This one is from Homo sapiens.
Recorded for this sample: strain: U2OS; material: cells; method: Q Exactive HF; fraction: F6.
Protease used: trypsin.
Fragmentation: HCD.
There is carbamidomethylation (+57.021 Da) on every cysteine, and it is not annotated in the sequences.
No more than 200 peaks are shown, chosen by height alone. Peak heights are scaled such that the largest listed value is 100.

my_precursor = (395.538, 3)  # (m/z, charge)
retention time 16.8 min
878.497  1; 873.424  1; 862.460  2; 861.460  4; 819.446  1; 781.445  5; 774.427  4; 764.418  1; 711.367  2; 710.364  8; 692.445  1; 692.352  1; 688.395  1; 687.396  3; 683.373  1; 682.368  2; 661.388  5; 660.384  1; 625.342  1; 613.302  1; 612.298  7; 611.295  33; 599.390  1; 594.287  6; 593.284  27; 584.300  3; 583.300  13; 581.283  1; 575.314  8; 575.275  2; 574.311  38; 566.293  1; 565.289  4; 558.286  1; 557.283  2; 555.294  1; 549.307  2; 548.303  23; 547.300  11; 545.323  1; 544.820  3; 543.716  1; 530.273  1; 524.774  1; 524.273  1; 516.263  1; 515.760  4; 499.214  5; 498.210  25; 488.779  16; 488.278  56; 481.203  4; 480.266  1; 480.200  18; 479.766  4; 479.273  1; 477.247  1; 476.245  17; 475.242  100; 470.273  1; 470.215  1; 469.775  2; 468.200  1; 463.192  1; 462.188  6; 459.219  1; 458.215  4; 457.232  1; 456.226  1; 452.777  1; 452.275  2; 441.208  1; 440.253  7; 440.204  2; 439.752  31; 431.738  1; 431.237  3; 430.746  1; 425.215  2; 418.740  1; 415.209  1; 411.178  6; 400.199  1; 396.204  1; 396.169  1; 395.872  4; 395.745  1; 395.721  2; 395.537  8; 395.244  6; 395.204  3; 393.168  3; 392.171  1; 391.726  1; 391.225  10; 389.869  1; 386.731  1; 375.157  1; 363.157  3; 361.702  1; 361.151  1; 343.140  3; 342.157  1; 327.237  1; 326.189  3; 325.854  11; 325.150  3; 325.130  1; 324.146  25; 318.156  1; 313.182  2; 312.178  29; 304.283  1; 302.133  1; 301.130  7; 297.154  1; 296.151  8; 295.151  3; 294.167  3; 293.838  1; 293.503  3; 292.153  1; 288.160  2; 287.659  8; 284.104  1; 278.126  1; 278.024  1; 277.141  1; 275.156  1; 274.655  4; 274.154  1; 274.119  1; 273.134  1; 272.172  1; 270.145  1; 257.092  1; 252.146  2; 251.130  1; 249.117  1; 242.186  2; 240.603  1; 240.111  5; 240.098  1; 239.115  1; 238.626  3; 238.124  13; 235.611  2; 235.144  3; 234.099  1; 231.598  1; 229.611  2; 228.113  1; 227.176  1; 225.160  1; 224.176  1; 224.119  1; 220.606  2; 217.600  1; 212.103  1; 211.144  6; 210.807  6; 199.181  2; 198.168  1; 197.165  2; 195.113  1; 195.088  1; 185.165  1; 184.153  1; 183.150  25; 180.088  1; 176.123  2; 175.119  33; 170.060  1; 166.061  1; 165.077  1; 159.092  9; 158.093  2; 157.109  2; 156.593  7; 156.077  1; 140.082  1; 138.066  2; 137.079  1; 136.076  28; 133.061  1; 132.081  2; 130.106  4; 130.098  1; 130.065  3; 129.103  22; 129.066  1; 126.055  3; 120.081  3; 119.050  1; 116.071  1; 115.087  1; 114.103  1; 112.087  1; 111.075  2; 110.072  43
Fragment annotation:
y1 +R 175.119
y2 +H 312.178
y2^2 156.593
y3 +Y 475.242
y3^2 238.124
y4 +V 574.311
y4^2 287.659
y5 +L 687.396
y6 +S 774.427
y7 +S 861.460
y7^2 431.237
y8^2 +W 524.273
b2 +HW 324.146
b3 +S 411.178
b4 +S 498.210
b5 +L 611.295
b6 +V 710.364
b7 +Y 873.424
y1-18 157.109
y1-17 158.093
y2-18 294.167
y2-17 295.151
y3-18 457.232
y3-17 458.215
y3-17^2 229.611
y4-17 557.283
y8-17^2 515.760
b3-18 393.168
b4-18 480.200
b4-18^2 240.603
b5-18 593.284
b6-18 692.352
a2 296.151
a4 470.215
a5 583.300
a6 682.368
parent^3 395.537
int. YH-28 273.134
int. WS 274.119
int. YH 301.130
int. WSS-18 343.140
int. WSS 361.151
int. VYH 400.199
H immonium 110.072
R-17 immonium 112.087
Y immonium 136.076
W immonium 159.092
H immonium+i 111.075
Y immonium+i 137.079
y1+i 176.123
y3^2+i 238.626
y4^2+i 288.160
a2+i 297.154
int. YH+i 302.133
y2+i 313.182
b2+i 325.150
parent^3+i 395.872
parent^3+2i 396.204
y7^2+i 431.738
y3-17+i 459.219
y3+i 476.245
y3+2i 477.247
b4-18+i 481.203
b4+i 499.214
y8-17^2+i 516.263
y8^2+i 524.774
y4-17+i 558.286
y4+i 575.314
a5+i 584.300
b5-18+i 594.287
b5+i 612.298
b5+2i 613.302
a6+i 683.373
y5+i 688.395
b6+i 711.367
y7+i 862.460
Ranking: {"HWSSLVYHR": "secure, 99%"}
Chemical formula: C55H77N17O13; Monoisotopic mass: 1183.5887 Da; Protein match: Zinc finger protein 808 (ZNF808, Q8N4W9); Location: 774-782; Taxon: Homo sapiens; Observed mass: 1183.592 Da; Residues whose order the peaks leave open: none